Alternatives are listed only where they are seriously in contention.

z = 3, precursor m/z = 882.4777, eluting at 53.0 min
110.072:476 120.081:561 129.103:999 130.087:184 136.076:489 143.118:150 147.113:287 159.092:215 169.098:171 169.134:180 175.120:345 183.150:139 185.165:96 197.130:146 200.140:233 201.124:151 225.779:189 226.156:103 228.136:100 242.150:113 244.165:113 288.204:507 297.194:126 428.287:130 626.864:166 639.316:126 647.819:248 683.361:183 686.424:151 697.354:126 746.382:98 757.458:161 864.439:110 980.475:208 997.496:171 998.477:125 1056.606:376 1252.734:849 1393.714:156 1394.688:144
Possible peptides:
#1 KPAPAAGEEEKGEVPVGELAGLLDIR: 0.90
Molecular formula: C116H193N31O39
Matched intensity: 39%
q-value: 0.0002
Source protein: tRNA-binding domain-containing protein (LOC123188946, A0A3B6AYN6)
Position in protein: 82-107
Assignments: y1 (175.120) | y2 (288.204) | y6 (686.424) | y7 (757.458) | y10 (1056.606) | y12 (1252.734) | y12^2 (626.864) | b2 (226.156) | b3 (297.194) | b10 (980.475) | b13^2 (647.819) | b14 (1393.714) | b14^2 (697.354) | b13-NH3^2 (639.316) | int(LAG) (242.150)

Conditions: Origin (species): Triticum aestivum. Sample details: material: protoplasts; genotype: transient expression of TaSGT1-GFP; treatment: bait TaSGT1-GFP; time: 16 h after transfection; extract: immunoprecipitation eluate. Protease for the digest: trypsin. The fragmentation method was HCD.